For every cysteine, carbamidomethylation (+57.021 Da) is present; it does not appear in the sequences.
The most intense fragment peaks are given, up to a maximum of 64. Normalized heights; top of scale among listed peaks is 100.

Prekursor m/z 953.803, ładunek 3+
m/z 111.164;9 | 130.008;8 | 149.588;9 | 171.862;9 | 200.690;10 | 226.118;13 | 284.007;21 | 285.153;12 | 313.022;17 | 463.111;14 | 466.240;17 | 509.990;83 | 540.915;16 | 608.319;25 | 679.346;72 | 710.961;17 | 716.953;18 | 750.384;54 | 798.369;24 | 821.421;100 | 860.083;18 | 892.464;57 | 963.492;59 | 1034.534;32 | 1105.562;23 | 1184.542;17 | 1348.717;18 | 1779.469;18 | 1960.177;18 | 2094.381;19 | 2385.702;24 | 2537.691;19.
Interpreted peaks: int PQ at 226.118, int AAAA at 285.153, y4 at 466.240, y6 at 608.319, y7 at 679.346, y8 at 750.384, b16^2+ at 798.369, y9 at 821.421, y10 at 892.464, y11 at 963.492, y12 at 1034.534, y13 at 1105.562
Peptide: SPGAAYAGLHNISPQMSAAAAAAAAAAAYGR via the M+1 peak 90%
Modified residues: none
Measured neutral mass: 2858.387 Da (M+1 peak)

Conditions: The sample material stems from Homo sapiens. The spectra were recorded with HCD fragmentation.